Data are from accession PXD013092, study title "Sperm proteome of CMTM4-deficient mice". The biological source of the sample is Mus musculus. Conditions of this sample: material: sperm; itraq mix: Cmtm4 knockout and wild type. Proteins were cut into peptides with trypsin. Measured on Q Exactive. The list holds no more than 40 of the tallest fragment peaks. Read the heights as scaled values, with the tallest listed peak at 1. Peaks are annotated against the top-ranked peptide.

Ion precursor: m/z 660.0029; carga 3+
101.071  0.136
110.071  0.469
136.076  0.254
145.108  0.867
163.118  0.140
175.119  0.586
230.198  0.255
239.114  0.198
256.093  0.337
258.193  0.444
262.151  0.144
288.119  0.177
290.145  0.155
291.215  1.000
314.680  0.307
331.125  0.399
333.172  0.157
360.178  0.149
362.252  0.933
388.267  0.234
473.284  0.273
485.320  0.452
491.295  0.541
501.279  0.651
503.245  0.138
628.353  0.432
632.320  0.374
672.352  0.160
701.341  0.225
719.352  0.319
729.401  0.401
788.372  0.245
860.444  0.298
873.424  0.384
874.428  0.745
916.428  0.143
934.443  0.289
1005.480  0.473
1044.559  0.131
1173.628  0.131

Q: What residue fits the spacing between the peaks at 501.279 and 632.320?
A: The residue matching the gap of 131.041 is methionine (M), residue mass 131.040.

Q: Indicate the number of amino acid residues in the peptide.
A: Length: 15 residues.

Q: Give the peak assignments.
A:
- y1, 291.215
- y2, 362.252
- y3, 491.295
- y4, 628.353
- y4^2, 314.680
- y5, 729.401
- y6, 860.444
- y8, 1044.559
- b1, 258.193
- b3, 501.279
- b4, 632.320
- b5, 719.352
- b7, 934.443
- b8, 1005.480
- b5-18, 701.341
- b6-18, 788.372
- b7-18, 916.428
- a1, 230.198
- a3, 473.284
- int TH, 239.114
- imm. Q, 101.071
- imm. H, 110.071
- tag ion, 145.108

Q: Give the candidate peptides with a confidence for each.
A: (itraq4)-LQDMSSQALMTHEAK(itraq4) (confident)

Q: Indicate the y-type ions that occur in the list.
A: y1, y2, y3, y4, y5, y6 and y8.